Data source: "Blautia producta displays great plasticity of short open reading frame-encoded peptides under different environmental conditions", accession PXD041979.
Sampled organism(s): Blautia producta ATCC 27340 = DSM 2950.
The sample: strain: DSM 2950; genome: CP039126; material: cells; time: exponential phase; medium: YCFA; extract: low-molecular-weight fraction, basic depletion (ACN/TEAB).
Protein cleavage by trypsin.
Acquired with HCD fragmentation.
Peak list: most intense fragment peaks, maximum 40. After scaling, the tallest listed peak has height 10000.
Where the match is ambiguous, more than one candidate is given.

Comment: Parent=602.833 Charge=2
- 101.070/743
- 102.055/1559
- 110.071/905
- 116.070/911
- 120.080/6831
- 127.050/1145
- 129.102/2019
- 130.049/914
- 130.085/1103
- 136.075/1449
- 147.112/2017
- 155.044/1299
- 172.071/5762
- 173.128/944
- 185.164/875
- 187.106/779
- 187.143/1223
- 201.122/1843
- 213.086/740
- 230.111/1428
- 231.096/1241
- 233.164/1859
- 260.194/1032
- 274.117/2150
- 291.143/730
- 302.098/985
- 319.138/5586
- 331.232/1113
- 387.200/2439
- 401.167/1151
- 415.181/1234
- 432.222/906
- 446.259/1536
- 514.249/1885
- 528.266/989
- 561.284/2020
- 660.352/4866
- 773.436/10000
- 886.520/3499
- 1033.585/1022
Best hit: GNFILVDDAIK
Estimated confidence: almost certain
Mods: none | Matched intensity: 68% | Cleavages seen: 9 of 10 | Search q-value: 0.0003 | Taxon: Blautia producta
Peak identities: 120.080 (immonium F), 129.102 (y1-H2O+), 130.085 (y1-NH3+), 147.112 (y1+), 155.044 (b2-NH3+), 172.071 (b2+), 260.194 (y2+), 291.143 (a3+), 302.098 (int. DDA), 319.138 (b3+), 331.232 (y3+), 401.167 (int. VDDA), 415.181 (int. DDAI), 432.222 (b4+), 446.259 (y4+), 561.284 (y5+), 660.352 (y6+), 773.436 (y7+), 886.520 (y8+), 1033.585 (y9+)